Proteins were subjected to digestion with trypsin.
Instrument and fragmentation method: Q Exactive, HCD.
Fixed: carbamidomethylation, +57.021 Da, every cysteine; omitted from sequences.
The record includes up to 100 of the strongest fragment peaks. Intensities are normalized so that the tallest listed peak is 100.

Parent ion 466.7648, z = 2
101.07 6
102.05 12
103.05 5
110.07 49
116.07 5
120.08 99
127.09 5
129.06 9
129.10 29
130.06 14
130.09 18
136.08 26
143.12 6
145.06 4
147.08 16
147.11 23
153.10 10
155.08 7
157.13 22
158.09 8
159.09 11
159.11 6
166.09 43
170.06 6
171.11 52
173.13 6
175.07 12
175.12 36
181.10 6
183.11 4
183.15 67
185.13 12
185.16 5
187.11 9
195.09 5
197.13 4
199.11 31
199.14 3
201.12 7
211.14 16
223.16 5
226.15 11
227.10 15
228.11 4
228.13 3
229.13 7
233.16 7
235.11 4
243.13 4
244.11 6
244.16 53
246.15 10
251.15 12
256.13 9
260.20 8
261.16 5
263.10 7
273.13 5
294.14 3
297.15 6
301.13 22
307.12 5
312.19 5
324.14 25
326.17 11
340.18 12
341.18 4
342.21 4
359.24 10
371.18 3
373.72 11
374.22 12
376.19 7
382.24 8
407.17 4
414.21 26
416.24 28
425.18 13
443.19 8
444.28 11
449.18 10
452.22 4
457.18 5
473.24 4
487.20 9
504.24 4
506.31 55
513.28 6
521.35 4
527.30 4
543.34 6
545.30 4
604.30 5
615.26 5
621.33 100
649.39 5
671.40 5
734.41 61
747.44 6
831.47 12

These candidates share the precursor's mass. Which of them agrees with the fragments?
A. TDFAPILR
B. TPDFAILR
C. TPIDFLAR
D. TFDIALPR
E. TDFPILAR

Best fit: C
Count of matched b and y ions: 3 for A, 5 for B, 10 for C, 3 for D and 5 for E.

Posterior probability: 0.99
Annotated peaks: 120.08 immonium F, 158.09 y1-NH3, 171.11 a2, 175.12 y1, 181.10 b2-H2O, 199.11 b2, 229.13 y2-NH3, 246.15 y2, 312.19 b3, 326.17 int. PID, 342.21 y3-NH3, 359.24 y3, 376.19 int. IDF, 416.24 y7²⁺, 473.24 int. PIDF, 506.31 y4, 604.30 y5-NH3, 621.33 y5, 734.41 y6, 831.47 y7